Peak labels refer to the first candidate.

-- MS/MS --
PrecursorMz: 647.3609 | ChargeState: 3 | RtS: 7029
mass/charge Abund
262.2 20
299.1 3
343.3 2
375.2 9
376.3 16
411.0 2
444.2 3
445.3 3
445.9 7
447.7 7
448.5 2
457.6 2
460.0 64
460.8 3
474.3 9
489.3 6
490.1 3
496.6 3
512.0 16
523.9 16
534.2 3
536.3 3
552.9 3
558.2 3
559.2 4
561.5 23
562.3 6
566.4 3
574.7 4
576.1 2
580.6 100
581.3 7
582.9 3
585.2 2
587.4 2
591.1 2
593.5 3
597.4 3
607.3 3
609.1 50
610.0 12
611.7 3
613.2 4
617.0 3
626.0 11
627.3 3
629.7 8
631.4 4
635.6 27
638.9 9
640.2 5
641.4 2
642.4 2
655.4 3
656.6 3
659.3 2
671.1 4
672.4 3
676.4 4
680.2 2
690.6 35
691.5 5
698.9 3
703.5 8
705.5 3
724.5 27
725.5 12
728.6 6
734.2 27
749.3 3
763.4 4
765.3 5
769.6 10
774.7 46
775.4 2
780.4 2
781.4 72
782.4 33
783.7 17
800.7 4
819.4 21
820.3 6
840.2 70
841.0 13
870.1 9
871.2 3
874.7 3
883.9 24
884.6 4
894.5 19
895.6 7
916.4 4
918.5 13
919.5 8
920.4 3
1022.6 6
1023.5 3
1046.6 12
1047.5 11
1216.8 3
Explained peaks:
y2	262.2
b1	343.3
y3	375.2
b6²⁺	460.0
y4	474.3
y9²⁺	512.0
b7²⁺	523.9
y10²⁺ or y5	561.5
b8²⁺	580.6
b9²⁺	609.1
b10²⁺	690.6
y6	724.5
y6 13C	725.5
b11²⁺	734.2
b12-H2O²⁺	774.7
y7	781.4
y7 13C	782.4
b12²⁺	783.7
b5	819.4
b5 13C	820.3
b13²⁺	840.2
b14²⁺	883.9
y8	894.5
y8 13C	895.6
b6	918.5
b6 13C	919.5
y9	1022.6
y9 13C	1023.5
b7	1046.6
b9	1216.8
Sequence: [TMT6plex]-ITPYDVQLGYSVLSR (0.99)
Calculated monoisotopic mass: 1939.0618 Da
Matched intensity: 70%
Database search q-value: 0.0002
Source protein: Midasin (MDN1, Q9NU22)
Location: 2013-2027
Precursor neutral mass: 1939.061 Da
Order not fixed by the main ion series: T2-D5

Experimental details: The sample derives from Homo sapiens. Conditions of this sample: fraction: 17. Digest: trypsin. The fragmentation method was CID, and the measurements were made on Orbitrap Fusion Lumos. Fragment m/z values are accurate only to about 0.5.